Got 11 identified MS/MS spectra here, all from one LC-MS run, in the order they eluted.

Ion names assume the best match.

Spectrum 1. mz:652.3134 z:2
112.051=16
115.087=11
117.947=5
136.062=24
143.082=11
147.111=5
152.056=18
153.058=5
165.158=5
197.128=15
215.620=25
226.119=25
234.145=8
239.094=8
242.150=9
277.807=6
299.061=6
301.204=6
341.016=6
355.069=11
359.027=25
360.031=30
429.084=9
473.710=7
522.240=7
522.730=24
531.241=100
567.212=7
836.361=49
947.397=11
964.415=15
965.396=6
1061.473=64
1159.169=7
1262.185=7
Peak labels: 147.11 = y1 +K | 234.15 = y2 +S | 836.36 = y7 | 964.42 = y8 +Q | 1061.47 = y9 +P | 531.24 = y9(2+) | 143.08 = b2 +AA | 242.15 = b3 +V | 947.40 = y8-NH3 | 473.71 = y8-H2O(2+) | 522.24 = y9-H2O(2+) | 522.73 = y9-NH3(2+) | 115.09 = a2 | 197.13 = int(VP) | 226.12 = int(PQ)
ID: AAVPQSEEEQSK via the M+1 peak
Conf.: near certain, 99%
Protein match: Alpha-xylosidase (PBR_1772, D8DW61)
Location: 350-361

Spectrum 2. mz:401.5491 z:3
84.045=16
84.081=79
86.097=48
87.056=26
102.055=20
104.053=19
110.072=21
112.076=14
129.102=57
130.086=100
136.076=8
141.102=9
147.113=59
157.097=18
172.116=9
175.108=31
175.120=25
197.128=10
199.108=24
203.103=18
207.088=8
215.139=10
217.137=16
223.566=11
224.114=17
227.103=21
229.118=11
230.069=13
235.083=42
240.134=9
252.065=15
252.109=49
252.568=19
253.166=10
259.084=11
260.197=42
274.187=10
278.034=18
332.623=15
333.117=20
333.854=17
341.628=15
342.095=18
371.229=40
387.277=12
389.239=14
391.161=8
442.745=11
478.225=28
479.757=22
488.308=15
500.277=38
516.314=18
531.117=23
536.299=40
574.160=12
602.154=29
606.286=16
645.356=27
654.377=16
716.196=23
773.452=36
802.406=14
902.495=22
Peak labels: 175.12 = y1 +R | 274.19 = y2 +V | 516.31 = y4 +EL | 645.36 = y5 +E | 773.45 = y6 +K | 902.50 = y7 +E | 500.28 = y8(2+) +P | 333.85 = y8(3+) | 203.10 = b2 +TT | 442.75 = y7-H2O(2+) | 175.11 = a2 | 84.05 = immonium E-H2O | 84.08 = immonium K-NH3 | 86.10 = immonium L/I | 102.06 = immonium E
ID: TTPEKEELVR via the M+1 peak
Conf.: very likely, 90%
Protein match: Methionine aminopeptidase (map, D8DXX3)
Location: 152-161

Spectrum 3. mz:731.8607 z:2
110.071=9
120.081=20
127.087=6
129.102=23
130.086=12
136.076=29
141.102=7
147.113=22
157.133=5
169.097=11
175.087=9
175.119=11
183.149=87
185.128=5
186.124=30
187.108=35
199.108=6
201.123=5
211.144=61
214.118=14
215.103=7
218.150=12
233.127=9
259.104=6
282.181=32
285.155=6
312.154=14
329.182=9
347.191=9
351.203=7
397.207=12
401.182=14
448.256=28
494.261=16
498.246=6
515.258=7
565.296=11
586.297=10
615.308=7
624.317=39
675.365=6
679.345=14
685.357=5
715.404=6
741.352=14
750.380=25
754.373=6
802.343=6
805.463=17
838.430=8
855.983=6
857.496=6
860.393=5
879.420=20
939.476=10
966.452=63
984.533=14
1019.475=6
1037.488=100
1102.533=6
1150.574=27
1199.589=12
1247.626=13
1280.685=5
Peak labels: 147.11 = y1 +K | 218.15 = y2 +A | 347.19 = y3 +E | 494.26 = y4 +F | 565.30 = y5 +A | 679.35 = y6 +N | 750.38 = y7 +A | 879.42 = y8 +E | 966.45 = y9 +S | 1037.49 = y10 +A | 1150.57 = y11 +L | 1247.63 = y12 +P | 624.32 = y12(2+) | 215.10 = b2 +DV | 312.15 = b3 +P | 129.10 = y1-H2O | 130.09 = y1-NH3 | 201.12 = y2-NH3 | 329.18 = y3-H2O | 1019.48 = y10-H2O | 615.31 = y12-H2O(2+) | 187.11 = a2 | 157.13 = int(LA-CO) | 183.15 = int(PL-CO) | 185.13 = int(LA) | 211.14 = int(PL) | 282.18 = int(PLA) | 120.08 = immonium F
ID: DVPLASEANAFEAK via the M+1 peak
Conf.: near certain, 99%
Protein match: Peptidyl-dipeptidase Dcp (dcp, D8DSV3)
Location: 571-584

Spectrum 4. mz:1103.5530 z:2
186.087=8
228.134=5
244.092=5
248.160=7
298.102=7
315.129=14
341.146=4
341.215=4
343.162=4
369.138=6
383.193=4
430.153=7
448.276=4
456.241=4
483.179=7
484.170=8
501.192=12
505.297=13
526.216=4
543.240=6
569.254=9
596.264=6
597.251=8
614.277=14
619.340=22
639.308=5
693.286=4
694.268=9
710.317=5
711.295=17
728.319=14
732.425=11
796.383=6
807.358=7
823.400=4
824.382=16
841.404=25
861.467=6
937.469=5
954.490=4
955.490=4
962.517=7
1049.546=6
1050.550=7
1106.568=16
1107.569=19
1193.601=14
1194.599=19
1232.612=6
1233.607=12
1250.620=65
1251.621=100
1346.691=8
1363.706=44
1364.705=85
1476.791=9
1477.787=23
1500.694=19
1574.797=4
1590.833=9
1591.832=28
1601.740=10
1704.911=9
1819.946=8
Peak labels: 248.16 = y2 +TK | 448.28 = y4 +SI | 505.30 = y5 +G | 619.34 = y6 +N | 732.43 = y7 +I | 861.47 = y8 +E | 962.52 = y9 +T | 1049.55 = y10 +S | 1106.57 = y11 +G | 1193.60 = y12 +S | 1250.62 = y13 +G | 1363.71 = y14 +I | 1476.79 = y15 +I | 1590.83 = y16 +N | 186.09 = b2 +AN | 315.13 = b3 +E | 501.19 = b5 +AD | 614.28 = b6 +L | 728.32 = b7 +N | 841.40 = b8 +I | 954.49 = b9 +I | 1232.61 = y13-H2O | 298.10 = b3-NH3 | 369.14 = b4-NH3 | 483.18 = b5-H2O | 484.17 = b5-NH3 | 596.26 = b6-H2O | 597.25 = b6-NH3 | 711.30 = b7-NH3 | 823.40 = b8-H2O | 824.38 = b8-NH3 | 937.47 = b9-NH3 | 228.13 = int(LN) | 244.09 = int(NE) | 341.22 = int(LNI) | 343.16 = int(DLN) | 456.24 = int(DLNI) | 955.49 = b9 13C | 1050.55 = y10 13C | 1107.57 = y11 13C | 1194.60 = y12 13C | 1233.61 = y13-H2O 13C | 1251.62 = y13 13C | 1364.71 = y14 13C | 1477.79 = y15 13C | 1591.83 = y16 13C
ID: ANEADLNIIGSGSTEINGSITK via the M+2 peak
Conf.: near certain, 99%
Protein match: Putative lipoprotein (PBR_1422, D8DVY5)
Location: 172-193

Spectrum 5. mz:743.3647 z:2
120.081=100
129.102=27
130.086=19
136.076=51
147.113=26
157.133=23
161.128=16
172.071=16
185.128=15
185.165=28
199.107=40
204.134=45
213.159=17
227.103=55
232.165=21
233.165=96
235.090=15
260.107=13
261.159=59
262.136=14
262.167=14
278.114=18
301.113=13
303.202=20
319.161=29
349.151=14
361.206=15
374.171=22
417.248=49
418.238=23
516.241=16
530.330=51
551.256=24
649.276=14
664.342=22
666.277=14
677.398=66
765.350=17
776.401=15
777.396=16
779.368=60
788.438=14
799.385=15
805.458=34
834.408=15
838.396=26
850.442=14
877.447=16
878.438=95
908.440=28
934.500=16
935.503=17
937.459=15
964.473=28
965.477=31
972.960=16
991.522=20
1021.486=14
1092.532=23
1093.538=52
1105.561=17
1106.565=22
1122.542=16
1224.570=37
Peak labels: 147.11 = y1 +K | 262.14 = y2 +D | 361.21 = y3 +V | 776.40 = y7 | 877.45 = y8 +T | 964.47 = y9 +S | 1092.53 = y11 +GA | 261.16 = b2 +LF | 765.35 = b8 | 129.10 = y1-H2O | 130.09 = y1-NH3 | 233.17 = a2 | 260.11 = int(MGA) | 120.08 = immonium F | 965.48 = y9 13C | 1093.54 = y11 13C
ID: LFMGASTGNMLVDK via the M+2 peak
Conf.: very likely, 90%
Protein match: Dihydroorotase (pyrC, D8DUT3)
Location: 148-161

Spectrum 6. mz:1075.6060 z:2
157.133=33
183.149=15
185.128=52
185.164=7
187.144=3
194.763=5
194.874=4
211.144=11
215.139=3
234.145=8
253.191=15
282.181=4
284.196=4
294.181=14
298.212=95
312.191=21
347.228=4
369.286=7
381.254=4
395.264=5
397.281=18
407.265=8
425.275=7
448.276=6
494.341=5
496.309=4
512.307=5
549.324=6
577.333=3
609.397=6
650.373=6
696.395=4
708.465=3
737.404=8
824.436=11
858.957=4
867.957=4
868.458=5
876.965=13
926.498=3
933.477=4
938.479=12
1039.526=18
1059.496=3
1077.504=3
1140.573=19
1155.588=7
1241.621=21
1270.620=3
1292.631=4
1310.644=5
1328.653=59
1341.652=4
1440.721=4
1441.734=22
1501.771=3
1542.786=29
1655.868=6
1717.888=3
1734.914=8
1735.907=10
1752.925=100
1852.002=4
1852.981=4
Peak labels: 234.15 = y2 +SK | 347.23 = y3 +I | 448.28 = y4 +T | 549.32 = y5 +T | 650.37 = y6 +T | 737.40 = y7 +S | 824.44 = y8 +S | 938.48 = y9 +N | 1039.53 = y10 +T | 1140.57 = y11 +T | 1241.62 = y12 +T | 1328.65 = y13 +S | 1441.73 = y14 +I | 1542.79 = y15 +T | 1655.87 = y16 +I | 1752.93 = y17 +P | 876.97 = y17(2+) | 1852.00 = y18 +V | 926.50 = y18(2+) | 185.13 = b2 +AI | 298.21 = b3 +I | 397.28 = b4 +V | 708.47 = b7 +PIT | 1310.64 = y13-H2O | 1734.91 = y17-H2O | 1735.91 = y17-NH3 | 867.96 = y17-H2O(2+) | 868.46 = y17-NH3(2+) | 157.13 = a2 | 369.29 = a4 | 183.15 = int(PI-CO) | 187.14 = int(IT-CO) | 211.14 = int(PI) | 215.14 = int(IT) | 294.18 = int(PIT-H2O) | 312.19 = int(PIT) | 425.28 = int(PITI) | 512.31 = int(PITIS)
ID: AIIVPITISTTTNSSTTTISK via the M+1 peak
Conf.: near certain, 99%
Protein match: Putative lipoprotein (PBR_1938, D8DWB0)
Location: 450-470

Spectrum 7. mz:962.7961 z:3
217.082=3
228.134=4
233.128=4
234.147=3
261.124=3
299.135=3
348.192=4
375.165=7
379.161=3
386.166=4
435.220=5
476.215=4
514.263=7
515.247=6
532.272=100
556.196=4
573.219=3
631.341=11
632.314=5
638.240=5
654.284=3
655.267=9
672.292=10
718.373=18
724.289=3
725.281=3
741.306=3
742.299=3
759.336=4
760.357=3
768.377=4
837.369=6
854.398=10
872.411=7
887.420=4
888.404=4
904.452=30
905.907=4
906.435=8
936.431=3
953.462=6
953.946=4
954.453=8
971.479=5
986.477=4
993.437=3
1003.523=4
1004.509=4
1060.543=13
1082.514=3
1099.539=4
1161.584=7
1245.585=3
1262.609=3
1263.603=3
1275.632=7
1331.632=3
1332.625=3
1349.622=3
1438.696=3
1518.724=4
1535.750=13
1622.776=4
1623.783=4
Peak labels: 234.15 = y2 +SK | 348.19 = y3 +N | 435.22 = y4 +S | 532.27 = y5 +P | 631.34 = y6 +V | 718.37 = y7 +S | 904.45 = y8 +W | 1003.52 = y9 +V | 1060.54 = y10 +G | 1161.58 = y11 +T | 1275.63 = y12 +N | 1438.70 = y13 +Y | 1535.75 = y14 +P | 768.38 = y14(2+) | 1622.78 = y15 +S | 217.08 = b2 +TD | 672.29 = b7 | 872.41 = b9 +SI | 971.48 = b10 +V | 1099.54 = b11 +Q | 1262.61 = b12 +Y | 1349.62 = b13 +S | 514.26 = y5-H2O | 515.25 = y5-NH3 | 887.42 = y8-NH3 | 1518.72 = y14-NH3 | 556.20 = b6-NH3 | 654.28 = b7-H2O | 655.27 = b7-NH3 | 742.30 = b8-NH3 | 854.40 = b9-H2O | 953.46 = b10-H2O | 954.45 = b10-NH3 | 1082.51 = b11-NH3 | 1245.59 = b12-NH3 | 1331.63 = b13-H2O | 228.13 = int(VQ) | 233.13 = int(PY-CO) | 261.12 = int(PY) | 299.14 = int(PSN) | 375.17 = int(PYN) | 379.16 = int(QYS) | 386.17 = int(PSNS) | 476.22 = int(QYSP) | 1263.60 = b12 13C | 1332.63 = b13-H2O 13C | 1623.78 = y15 13C
ID: TDANGNVSIVQYSPYNTGVWSVPSNSK via the M+2 peak
Conf.: near certain, 99%
Protein match: LPS-assembly protein LptD central domain-containing protein (PBR_1820, D8DUR9)
Location: 600-626

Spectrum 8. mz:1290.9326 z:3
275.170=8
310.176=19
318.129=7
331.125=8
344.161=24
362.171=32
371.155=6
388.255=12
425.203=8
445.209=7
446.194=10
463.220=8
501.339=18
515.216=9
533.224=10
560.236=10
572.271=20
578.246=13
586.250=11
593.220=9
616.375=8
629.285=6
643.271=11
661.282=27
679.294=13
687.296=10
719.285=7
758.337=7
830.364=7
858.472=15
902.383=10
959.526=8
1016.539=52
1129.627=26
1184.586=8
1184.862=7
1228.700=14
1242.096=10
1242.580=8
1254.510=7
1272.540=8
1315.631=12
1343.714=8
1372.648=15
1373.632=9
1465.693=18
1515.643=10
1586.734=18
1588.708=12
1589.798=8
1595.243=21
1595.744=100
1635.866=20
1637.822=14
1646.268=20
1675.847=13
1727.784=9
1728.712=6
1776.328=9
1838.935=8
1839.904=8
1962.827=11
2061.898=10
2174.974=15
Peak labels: 275.17 = y2 +QK | 388.26 = y3 +I | 501.34 = y4 +I | 616.38 = y5 +D | 858.47 = y8 +GNA | 959.53 = y9 +T | 1016.54 = y10 +G | 1129.63 = y11 +I | 1228.70 = y12 +V | 1343.71 = y13 +D | 1675.85 = y17 | 1838.94 = y18 +Y | 1242.10 = y24(2+) | 1315.63 = y25(2+) +F | 1372.65 = y26(2+) +N | 1465.69 = y27(2+) +W | 1595.74 = y29(2+) +PY | 1646.27 = y30(2+) +T | 1727.78 = y31(2+) +Y | 1776.33 = y32(2+) +P | 318.13 = b3 +TDT | 578.25 = b5 +PY | 679.29 = b6 +T | 1586.73 = y29-H2O(2+) | 560.24 = b5-H2O | 661.28 = b6-H2O | 758.34 = b7-H2O | 1254.51 = b22-H2O(2+) | 344.16 = int(TPY-H2O) | 362.17 = int(TPY) | 463.22 = int(TPYT)
ID: TDTPYTPYWNFTSGFN[Deamidated]HYSGSTDVIGTGNADIIQK via the M+2 peak
Conf.: very likely, 85%
Competing matches: something else (long shot, 15%)
Protein match: Putative outer membrane protein (PBR_0630, D8DZM3)
Location: 439-473

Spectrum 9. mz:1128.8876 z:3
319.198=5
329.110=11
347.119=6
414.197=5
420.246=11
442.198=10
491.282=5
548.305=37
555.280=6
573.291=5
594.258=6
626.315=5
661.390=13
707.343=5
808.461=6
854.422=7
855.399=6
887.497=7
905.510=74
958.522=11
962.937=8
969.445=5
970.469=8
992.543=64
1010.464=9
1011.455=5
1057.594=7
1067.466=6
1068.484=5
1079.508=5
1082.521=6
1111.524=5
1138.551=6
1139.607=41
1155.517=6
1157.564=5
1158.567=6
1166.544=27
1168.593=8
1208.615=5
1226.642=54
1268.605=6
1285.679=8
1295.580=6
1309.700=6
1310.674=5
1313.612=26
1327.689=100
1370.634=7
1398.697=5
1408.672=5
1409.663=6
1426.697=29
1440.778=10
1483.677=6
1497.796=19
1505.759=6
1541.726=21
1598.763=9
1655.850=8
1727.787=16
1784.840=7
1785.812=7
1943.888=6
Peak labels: 319.20 = y3 +TAK | 420.25 = y4 +T | 491.28 = y5 +A | 548.31 = y6 +G | 661.39 = y7 +I | 808.46 = y8 +F | 905.51 = y9 +P | 992.54 = y10 +S | 1139.61 = y11 +F | 1226.64 = y12 +S | 1327.69 = y13 +T | 1440.78 = y14 +I | 1497.80 = y15 +G | 347.12 = b4 | 573.29 = b6 +IL | 1010.46 = b10 | 1166.54 = b12 +GV | 1313.61 = b13 +F | 1426.70 = b14 +I | 1541.73 = b15 +D | 1727.79 = b17 +GE | 887.50 = y9-H2O | 1310.67 = y13-NH3 | 970.47 = y20-NH3(2+) | 329.11 = b4-H2O | 442.20 = b5-H2O | 555.28 = b6-H2O | 626.32 = b7-H2O | 1409.66 = b14-NH3 | 962.94 = b20-H2O(2+) | 1138.55 = a12 | 1398.70 = a14 | 414.20 = int(LAND)
ID: SDGSILANDHGVFIDGEGTGITSFSPFIGATTAK via the M+2 peak
Conf.: near certain, 99%
Protein match: Tetratricopeptide repeat domain protein (PBR_2596, D8DYV1)
Location: 41-74

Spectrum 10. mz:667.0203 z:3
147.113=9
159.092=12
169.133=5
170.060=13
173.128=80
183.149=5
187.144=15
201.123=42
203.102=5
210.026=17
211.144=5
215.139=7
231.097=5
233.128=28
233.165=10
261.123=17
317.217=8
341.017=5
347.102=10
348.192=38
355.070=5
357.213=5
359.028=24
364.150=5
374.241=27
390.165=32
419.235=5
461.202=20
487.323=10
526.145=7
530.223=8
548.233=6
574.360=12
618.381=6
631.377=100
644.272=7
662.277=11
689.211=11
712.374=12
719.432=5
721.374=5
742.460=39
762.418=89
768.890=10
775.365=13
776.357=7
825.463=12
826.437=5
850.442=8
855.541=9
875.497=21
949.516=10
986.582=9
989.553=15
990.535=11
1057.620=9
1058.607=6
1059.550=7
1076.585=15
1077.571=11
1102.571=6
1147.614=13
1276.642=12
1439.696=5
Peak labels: 147.11 = y1 +K | 317.22 = y3 +GI | 374.24 = y4 +G | 487.32 = y5 +I | 574.36 = y6 +S | 631.38 = y7 +G | 762.42 = y8 +M | 875.50 = y9 +L | 989.55 = y10 +N | 1076.59 = y11 +S | 1147.61 = y12 +A | 1276.64 = y13 +E | 1439.70 = y14 +Y | 768.89 = y15(2+) +P | 201.12 = b2 +TV | 348.19 = b3 +F | 850.44 = b7 | 357.21 = y4-NH3 | 1059.55 = y11-NH3 | 173.13 = a2 | 183.15 = int(LP-CO) | 211.14 = int(LP) | 233.13 = int(PY-CO) | 261.12 = int(PY) | 364.15 = int(YEA) | 390.17 = int(PYE) | 461.20 = int(PYEA) | 548.23 = int(PYEAS) | 662.28 = int(PYEASN)
ID: TVFLPYEASNLMGSIGGIK via the M+2 peak
Conf.: near certain, 99%
Protein match: Protein QmcA (PBR_2480, D8DZC0)
Location: 293-311

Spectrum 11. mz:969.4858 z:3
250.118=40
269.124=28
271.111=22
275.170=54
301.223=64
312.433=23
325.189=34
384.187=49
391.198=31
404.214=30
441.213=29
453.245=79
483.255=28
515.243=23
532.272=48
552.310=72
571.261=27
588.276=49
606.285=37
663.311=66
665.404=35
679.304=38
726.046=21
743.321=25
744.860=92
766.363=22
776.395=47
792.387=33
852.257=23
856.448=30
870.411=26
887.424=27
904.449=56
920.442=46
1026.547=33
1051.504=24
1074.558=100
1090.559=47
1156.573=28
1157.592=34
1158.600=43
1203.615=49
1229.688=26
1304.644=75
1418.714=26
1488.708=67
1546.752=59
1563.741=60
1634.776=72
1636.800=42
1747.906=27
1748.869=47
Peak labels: 275.17 = y3 +GAK | 404.21 = y4 +E | 532.27 = y5 +Q | 663.31 = y6 +M | 776.40 = y7 +L | 904.45 = y8 +Q | 1074.56 = y10 +GL | 1304.64 = y12 +TE | 1563.74 = y14 +GW[Oxidation] | 1634.78 = y15 +A | 606.29 = b6 | 1157.59 = b11 | 515.24 = y5-NH3 | 887.42 = y8-NH3 | 1488.71 = y13-H2O | 744.86 = y13-H2O(2+) | 269.12 = b3-H2O | 588.28 = b6-H2O | 325.19 = int(PLN) | 453.25 = int(PLNQ) | 552.31 = int(PLNQV) | 1158.60 = b11 13C
ID: GQTATFPLNQVIAGW[Oxidation]TEGLQLMQEGAK via the M+2 peak
Conf.: near certain, 99%
Protein match: Peptidyl-prolyl cis-trans isomerase (fklB, D8DZT3)
Location: 139-165

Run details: Source species: Segatella baroniae B14. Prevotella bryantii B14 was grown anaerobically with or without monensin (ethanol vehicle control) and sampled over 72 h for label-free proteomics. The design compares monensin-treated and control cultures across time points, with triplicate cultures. Sample details: strain: B14; material: cells; medium: M2-B. Proteins were subjected to digestion with trypsin. Spectra from Q Exactive HF, fragmentation method HCD.